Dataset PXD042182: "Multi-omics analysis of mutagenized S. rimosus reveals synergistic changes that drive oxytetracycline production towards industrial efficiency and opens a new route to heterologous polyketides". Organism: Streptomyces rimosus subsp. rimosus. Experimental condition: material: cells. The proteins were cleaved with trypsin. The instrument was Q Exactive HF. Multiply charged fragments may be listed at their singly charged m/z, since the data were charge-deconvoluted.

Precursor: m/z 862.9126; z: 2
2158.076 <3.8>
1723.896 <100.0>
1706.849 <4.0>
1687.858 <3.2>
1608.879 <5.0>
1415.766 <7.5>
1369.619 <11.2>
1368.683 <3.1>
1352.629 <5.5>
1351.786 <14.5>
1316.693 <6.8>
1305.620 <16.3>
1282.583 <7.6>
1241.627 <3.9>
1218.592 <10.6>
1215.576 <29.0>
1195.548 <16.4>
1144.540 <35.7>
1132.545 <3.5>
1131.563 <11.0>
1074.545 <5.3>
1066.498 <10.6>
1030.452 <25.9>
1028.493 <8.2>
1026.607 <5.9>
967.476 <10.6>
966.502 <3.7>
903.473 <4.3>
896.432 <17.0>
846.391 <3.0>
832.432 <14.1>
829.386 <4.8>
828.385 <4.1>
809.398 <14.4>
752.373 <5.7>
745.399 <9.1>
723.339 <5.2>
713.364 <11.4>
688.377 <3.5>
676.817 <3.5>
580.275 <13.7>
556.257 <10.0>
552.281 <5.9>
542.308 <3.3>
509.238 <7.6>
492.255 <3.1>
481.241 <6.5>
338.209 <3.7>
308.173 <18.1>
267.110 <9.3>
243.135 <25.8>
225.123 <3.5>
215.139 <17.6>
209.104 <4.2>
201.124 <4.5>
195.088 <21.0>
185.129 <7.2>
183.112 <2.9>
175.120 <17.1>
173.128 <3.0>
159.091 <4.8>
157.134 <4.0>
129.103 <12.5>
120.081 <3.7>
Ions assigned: 175.120 (y1 +R), 556.257 (y4 +SFM[+15.9949]), 752.373 (y6 +PV), 809.398 (y7 +G), 896.432 (y8 +S), 967.476 (y9 +A), 1195.548 (y12 +GGN), 1282.583 (y13 +S), 1369.619 (y14 +S), 243.135 (b2 +EL), 492.255 (y4-CH4SO), 688.377 (y6-CH4SO), 745.399 (y7-CH4SO), 832.432 (y8-CH4SO), 903.473 (y9-CH4SO), 1131.563 (y12-CH4SO), 1218.592 (y13-CH4SO), 1305.620 (y14-CH4SO), 225.123 (b2-H2O), 338.209 (b3-H2O), 215.139 (a2), 120.081 (imm(F))
Best match: ELLSSGGNASGPVSFM[+15.9949]R
Probability: 0.90
Chemical formula: C72H117N21O26S; Calculated mass: 1723.8199 Da; Residues whose order the peaks leave open: E1-L2, G6-N8, P12-V13, S14-M16